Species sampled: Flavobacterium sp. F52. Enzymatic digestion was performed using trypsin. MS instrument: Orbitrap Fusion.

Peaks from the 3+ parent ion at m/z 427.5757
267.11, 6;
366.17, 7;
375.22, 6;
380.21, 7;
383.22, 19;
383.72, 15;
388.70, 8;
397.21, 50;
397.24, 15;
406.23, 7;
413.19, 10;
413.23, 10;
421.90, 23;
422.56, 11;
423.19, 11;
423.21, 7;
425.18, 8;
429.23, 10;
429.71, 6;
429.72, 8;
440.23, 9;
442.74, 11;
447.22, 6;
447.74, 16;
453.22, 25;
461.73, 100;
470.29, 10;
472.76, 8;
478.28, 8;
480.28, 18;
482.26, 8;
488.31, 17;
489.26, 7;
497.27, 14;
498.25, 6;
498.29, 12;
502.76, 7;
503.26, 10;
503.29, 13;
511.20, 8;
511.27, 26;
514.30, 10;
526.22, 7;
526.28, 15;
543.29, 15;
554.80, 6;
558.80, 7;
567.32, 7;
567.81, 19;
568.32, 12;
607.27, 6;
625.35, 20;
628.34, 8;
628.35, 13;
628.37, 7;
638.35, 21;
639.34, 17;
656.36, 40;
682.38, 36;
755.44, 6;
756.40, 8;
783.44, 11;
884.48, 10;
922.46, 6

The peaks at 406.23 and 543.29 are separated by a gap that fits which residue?
The separation is 137.06, consistent with histidine (H) at residue mass 137.06.

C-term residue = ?
That is lysine (K).

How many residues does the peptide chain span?
12 amino acid residues.

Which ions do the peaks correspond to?
406.23 (y4), 413.19 (b4), 421.90 (precursor-17^3+), 472.76 (b9-18^2+), 503.29 (y9^2+), 526.28 (b5), 543.29 (y5), 558.80 (b11-18^2+), 567.32 (y11^2+), 567.81 (b11^2+), 625.35 (b6), 639.34 (y6-17), 656.36 (y6), 755.44 (y7)

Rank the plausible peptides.
FGAHLVIHSATK - firm, 99%

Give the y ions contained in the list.
y4, y5, y6, y7, y9 and y11.

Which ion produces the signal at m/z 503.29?
The peak at m/z 503.29 belongs to y9^2+, i.e. the last 9 residues (HLVIHSATK), charge 2+.

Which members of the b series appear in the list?
b4, b5, b6 and b11.

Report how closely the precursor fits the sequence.
The m/z calculates to 427.5752, so the error is +1.2 ppm.